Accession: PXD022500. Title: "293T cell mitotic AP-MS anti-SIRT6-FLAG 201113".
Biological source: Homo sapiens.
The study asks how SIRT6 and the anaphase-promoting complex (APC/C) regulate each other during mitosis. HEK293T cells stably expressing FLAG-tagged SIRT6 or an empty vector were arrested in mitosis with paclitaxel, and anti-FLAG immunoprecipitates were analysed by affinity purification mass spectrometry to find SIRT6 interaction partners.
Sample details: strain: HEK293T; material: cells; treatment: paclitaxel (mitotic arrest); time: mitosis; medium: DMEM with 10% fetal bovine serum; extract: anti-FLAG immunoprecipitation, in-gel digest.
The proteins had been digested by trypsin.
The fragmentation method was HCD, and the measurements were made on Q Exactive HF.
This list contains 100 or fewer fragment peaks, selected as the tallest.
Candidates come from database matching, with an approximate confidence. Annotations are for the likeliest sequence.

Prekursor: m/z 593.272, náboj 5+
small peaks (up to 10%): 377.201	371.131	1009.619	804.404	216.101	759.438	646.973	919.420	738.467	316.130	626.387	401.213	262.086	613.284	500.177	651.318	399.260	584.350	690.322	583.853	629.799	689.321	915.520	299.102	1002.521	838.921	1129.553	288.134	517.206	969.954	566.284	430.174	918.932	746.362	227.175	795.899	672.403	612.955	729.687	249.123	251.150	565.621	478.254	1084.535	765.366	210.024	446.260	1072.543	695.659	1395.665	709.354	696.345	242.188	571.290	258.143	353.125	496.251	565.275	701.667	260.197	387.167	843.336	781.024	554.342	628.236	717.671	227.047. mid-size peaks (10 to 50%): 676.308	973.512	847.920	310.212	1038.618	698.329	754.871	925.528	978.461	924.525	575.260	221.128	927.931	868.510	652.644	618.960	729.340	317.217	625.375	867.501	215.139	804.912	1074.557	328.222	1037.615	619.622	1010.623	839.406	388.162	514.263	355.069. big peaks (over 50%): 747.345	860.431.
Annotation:
y3 +TEK	377.201
y4 +H	514.263
y5 +H	651.318
y6 +N	765.366
y8 +LH(+57.02)	1072.543
y9 +G	1129.553
y9(2+)	565.275
y10(2+) +E	629.799
y11 +H	1395.665
y11(2+)	698.329
y12(2+) +L	754.871
y13(2+) +V	804.404
y14(2+) +S	847.920
y14(3+)	565.621
y15(2+) +C(+57.02)	927.931
y15(3+)	618.960
y16(2+) +T	978.461
y16(3+)	652.644
y17(3+) +F	701.667
b3 +SNW	388.162
b4 +E	517.206
y2-18	258.143
y4-18	496.251
y4-17(2+)	249.123
y6-18	747.345
y11-18(2+)	689.321
y12-17(2+)	746.362
y13-17(2+)	795.899
y14-18(2+)	838.921
y14-17(2+)	839.406
y15-18(2+)	918.932
y15-17(2+)	919.420
y16-17(2+)	969.954
b3-17	371.131
b4-17	500.177
b6-17	628.236
b8-17	843.336
WEA internal	387.167
NWE internal	430.174
y13(2+) iso1	804.912
Candidates, best first:
- SNWEAGNTFTC(+57.02)SVLHEGLH(+57.02)NHHTEK, 70%
- something else, 30%
Observed mass: 2961.324 Da